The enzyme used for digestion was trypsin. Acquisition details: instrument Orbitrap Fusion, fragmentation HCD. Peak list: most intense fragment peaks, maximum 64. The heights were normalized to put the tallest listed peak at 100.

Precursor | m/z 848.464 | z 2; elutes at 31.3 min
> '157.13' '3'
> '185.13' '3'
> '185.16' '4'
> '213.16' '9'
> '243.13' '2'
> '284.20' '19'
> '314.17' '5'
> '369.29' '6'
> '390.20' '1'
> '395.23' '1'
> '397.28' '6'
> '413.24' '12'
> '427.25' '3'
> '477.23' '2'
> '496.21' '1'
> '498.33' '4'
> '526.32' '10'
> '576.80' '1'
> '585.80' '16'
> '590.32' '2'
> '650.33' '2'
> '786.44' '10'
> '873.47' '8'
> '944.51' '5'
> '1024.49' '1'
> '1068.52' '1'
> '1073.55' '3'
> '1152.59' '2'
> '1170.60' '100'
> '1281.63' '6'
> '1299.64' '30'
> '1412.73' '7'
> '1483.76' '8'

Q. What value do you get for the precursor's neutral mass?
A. Computed: 1694.913 Da. Method: (m/z − 1.00728) × 2.

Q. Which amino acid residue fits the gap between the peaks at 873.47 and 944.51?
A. A residue mass of 71.04, that of alanine (A), matches the observed gap of 71.04.

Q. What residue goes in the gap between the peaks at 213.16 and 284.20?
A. The distance between the peaks is 71.04, which fits the residue mass of alanine (A), 71.04.

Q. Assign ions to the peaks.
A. 390.20 -> y4+, 477.23 -> y5+, 590.32 -> y6+, 786.44 -> y8+, 873.47 -> y9+, 944.51 -> y10+, 1073.55 -> y11+, 1170.60 -> y12+, 585.80 -> y12++, 1299.64 -> y13+, 650.33 -> y13++, 1412.73 -> y14+, 1483.76 -> y15+, 213.16 -> b2+, 284.20 -> b3+, 397.28 -> b4+, 526.32 -> b5+, 1152.59 -> y12-H2O+, 576.80 -> y12-H2O++, 1281.63 -> y13-H2O+, 185.16 -> a2+, 369.29 -> a4+, 498.33 -> a5+, 157.13 -> AI-CO internal, 185.13 -> AI internal, 243.13 -> IE internal, 314.17 -> AIE internal, 413.24 -> VAIE internal

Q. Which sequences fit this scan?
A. {"IVAIEPEASPVLSGGQ[+0.9840]K": 0.95}

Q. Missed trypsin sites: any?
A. None.